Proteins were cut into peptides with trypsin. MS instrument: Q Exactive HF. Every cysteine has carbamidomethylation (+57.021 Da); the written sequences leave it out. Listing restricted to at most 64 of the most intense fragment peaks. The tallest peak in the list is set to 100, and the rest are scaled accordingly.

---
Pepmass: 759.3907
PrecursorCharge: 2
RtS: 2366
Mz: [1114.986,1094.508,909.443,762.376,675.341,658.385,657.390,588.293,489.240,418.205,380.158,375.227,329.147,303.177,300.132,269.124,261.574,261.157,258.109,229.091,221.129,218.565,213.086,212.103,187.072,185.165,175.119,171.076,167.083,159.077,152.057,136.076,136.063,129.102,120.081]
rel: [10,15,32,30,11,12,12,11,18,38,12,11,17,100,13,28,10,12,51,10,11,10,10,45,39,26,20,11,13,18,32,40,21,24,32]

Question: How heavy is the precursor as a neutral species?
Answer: First m/z − 1.00728, then × 2: 1516.767 Da.

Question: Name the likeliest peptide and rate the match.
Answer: VIPNGQFSSVAN[Deamidated]AGR - 99%

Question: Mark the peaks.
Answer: 120.081 Imm-F; 159.077 internal AN[Deamidated]-CO; 175.119 y1; 185.165 a2; 187.072 internal AN[Deamidated]; 212.103 internal PN; 258.109 internal AN[Deamidated]A; 269.124 internal PNG; 300.132 internal NGQ; 303.177 y3; 418.205 y4; 489.240 y5; 675.341 y7; 762.376 y8; 909.443 y9

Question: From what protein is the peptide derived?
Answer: Calponin-homology (CH) domain-containing protein (PROFUN_01425, A0A2P6NT70, Planoprotostelium fungivorum), residues 87 to 101.

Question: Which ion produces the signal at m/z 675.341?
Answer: Identity of m/z 675.341: y7 - the last 7 residues (SVANAGR), charge 1+.

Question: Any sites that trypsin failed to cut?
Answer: There are none.